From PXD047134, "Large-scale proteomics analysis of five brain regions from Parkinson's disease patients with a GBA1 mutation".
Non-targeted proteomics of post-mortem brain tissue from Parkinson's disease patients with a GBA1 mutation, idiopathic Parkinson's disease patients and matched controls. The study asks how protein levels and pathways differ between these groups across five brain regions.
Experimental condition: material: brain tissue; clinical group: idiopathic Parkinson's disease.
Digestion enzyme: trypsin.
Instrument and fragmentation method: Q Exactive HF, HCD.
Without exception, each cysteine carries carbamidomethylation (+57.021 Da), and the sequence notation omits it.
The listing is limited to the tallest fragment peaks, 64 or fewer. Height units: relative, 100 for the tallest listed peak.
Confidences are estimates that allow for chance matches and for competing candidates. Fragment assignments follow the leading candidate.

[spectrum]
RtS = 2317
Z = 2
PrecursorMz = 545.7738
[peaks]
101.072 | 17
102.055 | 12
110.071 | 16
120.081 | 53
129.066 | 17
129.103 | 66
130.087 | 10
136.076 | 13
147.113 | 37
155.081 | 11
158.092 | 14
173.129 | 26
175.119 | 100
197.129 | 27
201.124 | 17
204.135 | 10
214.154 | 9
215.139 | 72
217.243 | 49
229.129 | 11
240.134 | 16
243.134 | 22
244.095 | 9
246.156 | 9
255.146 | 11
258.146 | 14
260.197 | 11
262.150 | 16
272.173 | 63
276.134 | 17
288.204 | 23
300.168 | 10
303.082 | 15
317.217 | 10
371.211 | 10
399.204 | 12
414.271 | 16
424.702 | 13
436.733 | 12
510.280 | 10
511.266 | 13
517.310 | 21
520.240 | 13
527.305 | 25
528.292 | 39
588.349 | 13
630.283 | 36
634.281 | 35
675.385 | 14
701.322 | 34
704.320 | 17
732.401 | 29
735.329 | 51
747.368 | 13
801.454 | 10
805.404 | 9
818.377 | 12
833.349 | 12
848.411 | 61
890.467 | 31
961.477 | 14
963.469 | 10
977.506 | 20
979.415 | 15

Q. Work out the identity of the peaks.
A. 175.119 (y1) | 262.150 (y2) | 520.240 (y4) | 634.281 (y5) | 735.329 (y6) | 848.411 (y7) | 243.134 (b2) | 158.092 (y1-NH3) | 102.055 (a1) | 215.139 (a2)

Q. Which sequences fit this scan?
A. EILTNEESR (confident)
Another precursor seems to contribute: LSGTGSAGATIR [z=2] - 201.124 (b2) | 258.146 (b3) | 288.204 (y2) | 517.310 (y5) | 588.349 (y6) | 675.385 (y7) | 732.401 (y8) | 890.467 (y10) | 977.506 (y11)